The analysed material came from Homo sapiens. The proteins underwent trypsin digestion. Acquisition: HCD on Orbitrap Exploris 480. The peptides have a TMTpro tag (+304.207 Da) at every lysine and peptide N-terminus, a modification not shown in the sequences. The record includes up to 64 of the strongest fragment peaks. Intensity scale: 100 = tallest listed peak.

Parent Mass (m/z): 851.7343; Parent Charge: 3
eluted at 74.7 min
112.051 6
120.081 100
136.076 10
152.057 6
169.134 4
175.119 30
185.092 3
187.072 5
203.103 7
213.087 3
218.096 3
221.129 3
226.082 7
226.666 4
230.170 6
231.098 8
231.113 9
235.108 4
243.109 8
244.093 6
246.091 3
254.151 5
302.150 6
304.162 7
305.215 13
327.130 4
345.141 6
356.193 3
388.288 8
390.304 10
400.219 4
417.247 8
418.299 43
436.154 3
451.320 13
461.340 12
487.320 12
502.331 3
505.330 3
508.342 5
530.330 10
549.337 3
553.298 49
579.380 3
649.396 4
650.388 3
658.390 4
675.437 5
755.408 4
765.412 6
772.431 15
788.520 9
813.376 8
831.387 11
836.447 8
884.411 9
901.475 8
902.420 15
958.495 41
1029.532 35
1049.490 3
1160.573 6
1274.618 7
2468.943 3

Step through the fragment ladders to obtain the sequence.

With m/z 851.7343 and charge 3+, the precursor has a neutral mass of 2552.181 Da.

y series | from C-terminus | start H2O + H+ (19.018):
y1 175.119: +156.101 = R
y2 304.162: +129.043 = E
y3 417.247: +113.085 = L/I
y4 530.330: +113.083 = L/I
y5 658.390: +128.060 = Q
y6 772.431: +114.041 = N
y7 901.475: +129.044 = E
y8 958.495: +57.020 = G
y9 1029.532: +71.037 = A
y10 1160.573: +131.041 = M
y11 1274.618: +114.045 = N
Spacing between the final y ion and MH+: 1278.57 = a gap (residues unknown)

b series, N-terminal residue first, counted from a proton (1.007):
b1 418.299: +417.292 = L/I with the terminal +304.21
b2 553.298: +134.999 = C(+31.99)
b4 831.387: +278.089 = tentatively D + Y, or F + M, or M + M(+15.99), order unknown
b5 902.420: +71.033 = A
b6 1049.490: +147.070 = F

Across the two ladders, b 1049.490 to the complement of y 1274.618: 230.09 = tentatively E + T, order unknown

What the steps support is LC[+31.9898]{278.089}AF{230.09}NMAGENQLLER; they leave the rest open. Read L as L or I.

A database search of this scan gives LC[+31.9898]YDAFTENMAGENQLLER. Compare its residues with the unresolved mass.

278.089 = YD (calculated 278.090)
230.09 = TE (calculated 230.090)
Whole peptide: calculated 2552.185 Da, measured 2552.181.

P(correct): 90%
Assignments: immonium F 120.081, immonium Y 136.076, y1 175.119, int(DA) 187.072, int(TE-CO) 203.103, int(TE-H2O) 213.087, int(NM-CO) 218.096, int(EN-H2O) 226.082, int(TE) 231.098, int(NQ) 243.109, int(EN) 244.093, int(NM) 246.091, y2 304.162, intact tag 305.215, int(TEN-H2O) 327.130, int(TEN) 345.141, int(NQL) 356.193, a1 390.304, y3-NH3 400.219, y3 417.247, b1 418.299, y4 530.330, b2 553.298, y5 658.390, y6-NH3 755.408, y6 772.431, b4-H2O 813.376, b4 831.387, b5-H2O 884.411, y7 901.475, b5 902.420, y8 958.495, y9 1029.532, b6 1049.490, y10 1160.573, y11 1274.618